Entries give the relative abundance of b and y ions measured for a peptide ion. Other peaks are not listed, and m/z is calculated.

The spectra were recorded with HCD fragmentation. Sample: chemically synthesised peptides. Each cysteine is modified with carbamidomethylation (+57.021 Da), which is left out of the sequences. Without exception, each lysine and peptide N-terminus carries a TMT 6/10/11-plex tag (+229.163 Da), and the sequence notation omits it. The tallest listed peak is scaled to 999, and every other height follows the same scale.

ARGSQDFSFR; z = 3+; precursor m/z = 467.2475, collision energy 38
<peaks>
  175.119 400 (y1)
  229.158 90 (b2²⁺)
  257.669 80 (b3²⁺)
  278.648 10 (y4²⁺)
  301.185 20 (b4²⁺)
  301.207 50 (b1)
  322.187 100 (y2)
  365.214 70 (b5²⁺)
  409.219 290 (y3)
  422.727 999 (b6²⁺)
  496.262 210 (b7²⁺)
  539.778 320 (b8²⁺)
  550.268 10 (y9²⁺)
  556.288 480 (y4)
  601.362 70 (b4)
  613.312 90 (b9²⁺)
  671.315 200 (y5)
  799.373 30 (y6)
  844.447 30 (b6)
  886.405 10 (y7)
  943.427 50 (y8)
  1078.548 20 (b8)
</peaks>

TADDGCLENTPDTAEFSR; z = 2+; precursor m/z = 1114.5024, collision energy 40
<peaks>
  175.119 390 (y1)
  262.151 110 (y2)
  331.218 330 (b1)
  402.255 170 (b2)
  409.219 350 (y3)
  517.282 490 (b3)
  538.262 60 (y4)
  609.299 100 (y5)
  632.309 679 (b4)
  689.330 140 (b5)
  710.347 999 (y6)
  825.374 50 (y7)
  849.361 410 (b6)
  922.427 330 (y8)
  962.445 180 (b7)
  1023.474 60 (y9)
  1091.488 250 (b8)
  1137.517 130 (y10)
  1205.531 180 (b9)
  1266.560 90 (y11)
  1306.578 60 (b10)
  1379.644 50 (y12)
  1596.696 280 (y14)
  1711.723 80 (y15)
  1897.787 40 (y17)
</peaks>

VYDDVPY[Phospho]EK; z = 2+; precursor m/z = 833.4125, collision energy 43
<peaks>
  329.239 529 (b1)
  376.276 370 (y1)
  423.204 30 (y4²⁺)
  492.302 120 (b2)
  505.318 140 (y2)
  607.329 310 (b3)
  722.356 999 (b4)
  748.348 30 (y3)
  821.424 140 (b5)
  845.401 350 (y4)
  918.477 10 (b6)
  944.469 60 (y5)
  1059.496 20 (y6)
  1174.523 10 (y7)
</peaks>

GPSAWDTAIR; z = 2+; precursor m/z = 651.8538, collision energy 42
<peaks>
  175.119 859 (y1)
  287.192 290 (b1)
  288.203 90 (y2)
  359.240 100 (y3)
  384.244 20 (b2)
  460.288 999 (y4)
  471.276 180 (b3)
  542.314 519 (b4)
  575.315 60 (y5)
  728.393 100 (b5)
  761.394 40 (y6)
  832.431 40 (y7)
  843.420 370 (b6)
  919.463 30 (y8)
  944.468 100 (b7)
  1015.505 60 (b8)
  1016.516 80 (y9)
</peaks>

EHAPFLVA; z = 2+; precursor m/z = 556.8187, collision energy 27
<peaks>
  189.123 70 (y2)
  302.207 10 (y3)
  332.684 60 (b4²⁺)
  359.213 10 (b1)
  406.219 719 (b5²⁺)
  462.761 999 (b6²⁺)
  496.272 40 (b2)
  512.295 250 (b7²⁺)
  546.329 30 (y5)
  567.309 190 (b3)
  811.430 60 (b5)
  924.514 80 (b6)
</peaks>

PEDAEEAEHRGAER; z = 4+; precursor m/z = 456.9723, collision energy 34
<peaks>
  175.119 130 (y1)
  242.465 30 (y6³⁺)
  294.664 50 (y5²⁺)
  309.158 50 (y8³⁺)
  327.223 20 (b1)
  363.194 420 (y6²⁺)
  418.866 10 (y11³⁺)
  427.715 190 (y7²⁺)
  432.220 70 (y4)
  456.266 300 (b2)
  463.234 699 (y8²⁺)
  527.755 969 (y9²⁺)
  571.292 999 (b3)
  592.276 559 (y10²⁺)
  619.280 20 (b9²⁺)
  627.795 130 (y11²⁺)
  642.330 420 (b4)
  685.308 60 (y12²⁺)
  771.372 150 (b5)
  900.415 30 (b6)
</peaks>

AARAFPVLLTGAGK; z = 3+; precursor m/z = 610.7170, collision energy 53
<peaks>
  264.676 999 (b3²⁺)
  300.195 200 (b4²⁺)
  301.207 516 (b1)
  372.244 483 (b2)
  373.729 250 (b5²⁺)
  376.276 300 (y1)
  422.256 866 (b6²⁺)
  433.297 599 (y2)
  471.790 300 (b7²⁺)
  504.334 183 (y3)
  528.346 333 (b3)
  561.356 416 (y4)
  599.383 100 (b4)
  662.403 216 (y5)
  746.451 100 (b5)
  775.488 50 (y6)
  843.504 67 (b6)
  942.572 67 (b7)
</peaks>

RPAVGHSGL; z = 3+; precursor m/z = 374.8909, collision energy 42
<peaks>
  132.102 290 (y1)
  189.123 180 (y2)
  193.639 90 (b1²⁺)
  242.166 20 (b2²⁺)
  276.155 10 (y3)
  277.684 160 (b3²⁺)
  327.218 130 (b4²⁺)
  355.729 999 (b5²⁺)
  386.271 120 (b1)
  424.259 90 (b6²⁺)
  483.324 20 (b2)
  554.361 70 (b3)
  653.430 50 (b4)
  710.451 210 (b5)
</peaks>

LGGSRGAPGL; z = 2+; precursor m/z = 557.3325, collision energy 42
<peaks>
  132.102 70 (y1)
  189.123 70 (y2)
  286.176 999 (y3)
  343.254 230 (b1)
  350.719 210 (b5²⁺)
  357.213 60 (y4)
  379.230 150 (b6²⁺)
  400.276 70 (b2)
  414.748 170 (b7²⁺)
  457.297 90 (b3)
  463.274 40 (b8²⁺)
  491.785 100 (b9²⁺)
  544.329 120 (b4)
  570.336 30 (y6)
  657.368 30 (y7)
  714.389 40 (y8)
  771.411 490 (y9)
</peaks>